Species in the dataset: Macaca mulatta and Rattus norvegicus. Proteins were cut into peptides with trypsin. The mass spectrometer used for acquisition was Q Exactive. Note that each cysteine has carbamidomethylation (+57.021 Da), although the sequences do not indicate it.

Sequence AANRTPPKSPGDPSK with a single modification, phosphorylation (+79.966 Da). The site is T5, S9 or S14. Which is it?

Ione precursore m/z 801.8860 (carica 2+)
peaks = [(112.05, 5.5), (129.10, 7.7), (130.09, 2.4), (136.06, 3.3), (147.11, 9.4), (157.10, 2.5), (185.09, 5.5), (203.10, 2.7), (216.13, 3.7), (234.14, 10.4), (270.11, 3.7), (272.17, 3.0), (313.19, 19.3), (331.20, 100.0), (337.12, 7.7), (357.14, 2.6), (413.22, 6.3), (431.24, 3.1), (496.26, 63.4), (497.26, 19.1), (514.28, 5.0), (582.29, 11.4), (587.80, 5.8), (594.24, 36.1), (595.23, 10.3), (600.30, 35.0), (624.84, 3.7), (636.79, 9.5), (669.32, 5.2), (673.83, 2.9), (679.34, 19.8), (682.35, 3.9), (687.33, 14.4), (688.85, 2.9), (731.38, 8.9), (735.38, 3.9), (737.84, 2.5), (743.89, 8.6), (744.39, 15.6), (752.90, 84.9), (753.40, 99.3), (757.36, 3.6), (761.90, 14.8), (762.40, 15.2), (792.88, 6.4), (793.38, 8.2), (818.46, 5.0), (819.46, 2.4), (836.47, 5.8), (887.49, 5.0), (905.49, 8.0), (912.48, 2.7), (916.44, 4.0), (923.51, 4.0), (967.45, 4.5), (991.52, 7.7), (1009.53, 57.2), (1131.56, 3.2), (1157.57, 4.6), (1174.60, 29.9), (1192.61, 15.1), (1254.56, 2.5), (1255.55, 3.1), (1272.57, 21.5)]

Looking at b5 at 594.24, y7 at 687.33 and y10 at 1009.53, the match is with T5, not with S9. The evidence from y3 at 331.20, b5 at 594.24 and y10 at 1009.53 fits T5 and not S14. Result: site T5, AANRT(ph)PPKSPGDPSK.

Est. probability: 99%
Annotation: y1-18 129.10 | y1-17 130.09 | y1 147.11 | int SP-28 157.10 | int SP 185.09 | y2-18 216.13 | y2 234.14 | int PGD 270.11 | y3-18 313.19 | y3 331.20 | int SPGD 357.14 | b4 413.22 | b5-98 496.26 | y6-18 582.29 | b12-98^2 587.80 | b5 594.24 | y6 600.30 | y12-98^2 624.84 | b12^2 636.79 | y7-18 669.32 | y12^2 673.83 | y7 687.33 | precursor-98^2 752.90 | precursor-98^2 iso1 753.40 | y14-18^2 757.36 | precursor-18^2 792.88 | precursor-17^2 793.38 | b8-98 818.46 | b9-98 905.49 | y9 912.48 | b8 916.44 | y10-18 991.52 | y10 1009.53 | b12-98 1174.60 | b12-18 1254.56 | b12-17 1255.55 | b12 1272.57